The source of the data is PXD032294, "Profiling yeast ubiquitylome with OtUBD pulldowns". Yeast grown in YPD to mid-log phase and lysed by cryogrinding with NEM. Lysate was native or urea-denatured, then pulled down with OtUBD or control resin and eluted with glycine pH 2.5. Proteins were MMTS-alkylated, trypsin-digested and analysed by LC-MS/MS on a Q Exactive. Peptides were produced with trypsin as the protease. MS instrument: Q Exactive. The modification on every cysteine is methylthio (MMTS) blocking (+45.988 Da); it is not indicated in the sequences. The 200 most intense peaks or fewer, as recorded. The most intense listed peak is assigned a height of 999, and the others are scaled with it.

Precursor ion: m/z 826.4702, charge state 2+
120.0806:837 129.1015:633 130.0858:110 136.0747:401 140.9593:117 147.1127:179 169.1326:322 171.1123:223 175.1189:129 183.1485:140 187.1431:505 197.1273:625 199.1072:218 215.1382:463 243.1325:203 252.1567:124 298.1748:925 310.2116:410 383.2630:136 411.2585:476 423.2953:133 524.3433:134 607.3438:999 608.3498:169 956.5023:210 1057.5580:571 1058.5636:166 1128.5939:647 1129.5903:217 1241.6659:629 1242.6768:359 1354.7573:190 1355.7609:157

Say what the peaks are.
607.3438 is y5, 298.1748 is b3, 120.0806 is Imm-F, 1128.5939 is y10, 129.1015 is y1-18, 1241.6659 is y11, 197.1273 is int. PV, 1057.5580 is y9, 411.2585 is b4, 310.2116 is int. PVL, 136.0747 is Imm-Y, 1242.6768 is y11 isotope, 169.1326 is int. PV-28, 171.1123 is a2, 199.1072 is b2, 1129.5903 is y10 isotope, 956.5023 is y8, 1354.7573 is y12, 147.1127 is y1, 608.3498 is y5 isotope, 1058.5636 is y9 isotope, 1355.7609 is y12 isotope, 383.2630 is a4, 524.3433 is b5, 423.2953 is int. PVLL, 130.0858 is y1-17

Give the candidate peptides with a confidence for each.
TPVLLATFTTPYSIK
Estimated probability: 99%
Other candidates: none close